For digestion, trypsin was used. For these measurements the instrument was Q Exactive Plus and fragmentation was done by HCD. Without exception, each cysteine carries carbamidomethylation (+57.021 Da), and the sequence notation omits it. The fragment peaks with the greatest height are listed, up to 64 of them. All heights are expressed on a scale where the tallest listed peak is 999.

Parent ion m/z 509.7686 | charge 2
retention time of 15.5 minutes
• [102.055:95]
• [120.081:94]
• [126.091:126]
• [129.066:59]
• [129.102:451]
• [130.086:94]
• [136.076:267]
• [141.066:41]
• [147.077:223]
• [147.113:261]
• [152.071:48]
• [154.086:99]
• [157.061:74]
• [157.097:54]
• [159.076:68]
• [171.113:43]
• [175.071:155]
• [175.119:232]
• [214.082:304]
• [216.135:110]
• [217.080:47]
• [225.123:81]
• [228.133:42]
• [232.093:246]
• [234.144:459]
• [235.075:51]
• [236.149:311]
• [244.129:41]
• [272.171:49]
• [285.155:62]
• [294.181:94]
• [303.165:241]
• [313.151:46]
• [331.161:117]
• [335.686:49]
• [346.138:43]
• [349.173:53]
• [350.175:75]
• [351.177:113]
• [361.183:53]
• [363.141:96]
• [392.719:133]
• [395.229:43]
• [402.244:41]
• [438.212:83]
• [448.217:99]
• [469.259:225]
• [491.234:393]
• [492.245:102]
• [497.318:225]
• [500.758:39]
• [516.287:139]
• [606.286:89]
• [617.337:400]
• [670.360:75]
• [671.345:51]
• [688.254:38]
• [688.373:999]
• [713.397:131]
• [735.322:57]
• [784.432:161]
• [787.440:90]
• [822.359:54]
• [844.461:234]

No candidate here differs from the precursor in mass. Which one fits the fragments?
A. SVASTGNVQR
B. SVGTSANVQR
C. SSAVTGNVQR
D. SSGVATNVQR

Answer: D
Ion types: b and y; matched: 3 for A, 4 for B, 5 for C and 10 for D.

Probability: 99%
Matched peaks:
688.373,y6
617.337,y5
214.082,b3-18
232.093,b3
303.165,a4
844.461,y8
175.119,y1
147.077,a2
175.071,b2
516.287,y4
331.161,b4
787.440,y7
670.360,y6-18
157.061,b2-18
671.345,y6-17
335.686,y6-18(2+)
313.151,b4-18
228.133,internal GVA
402.244,y3
244.129,internal SGV
500.758,prec-18(2+)